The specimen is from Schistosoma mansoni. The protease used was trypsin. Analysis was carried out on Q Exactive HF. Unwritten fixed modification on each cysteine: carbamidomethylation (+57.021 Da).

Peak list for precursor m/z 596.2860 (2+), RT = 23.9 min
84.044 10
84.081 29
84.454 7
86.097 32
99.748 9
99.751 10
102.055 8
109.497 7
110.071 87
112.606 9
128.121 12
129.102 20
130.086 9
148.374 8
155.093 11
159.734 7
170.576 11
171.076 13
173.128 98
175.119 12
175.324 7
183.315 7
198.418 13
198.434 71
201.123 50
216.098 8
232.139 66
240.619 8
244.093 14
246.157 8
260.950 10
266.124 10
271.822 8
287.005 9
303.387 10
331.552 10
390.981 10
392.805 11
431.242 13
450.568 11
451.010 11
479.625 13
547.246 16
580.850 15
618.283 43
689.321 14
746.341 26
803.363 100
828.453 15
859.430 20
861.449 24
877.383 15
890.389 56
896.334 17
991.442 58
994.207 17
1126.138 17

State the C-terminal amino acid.
R, arginine.

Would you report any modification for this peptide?
No modification to report.

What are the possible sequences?
SLTSGGAAEADGR
Certainty: 90%

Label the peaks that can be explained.
immonium E-H2O at 84.044, immonium L/I at 86.097, immonium E at 102.055, a2 at 173.128, y1 at 175.119, b2 at 201.123, y2 at 232.139, ADG internal at 244.093, y5 at 547.246, y6 at 618.283, y7 at 689.321, y8 at 746.341, y9 at 803.363, y10 at 890.389, y11 at 991.442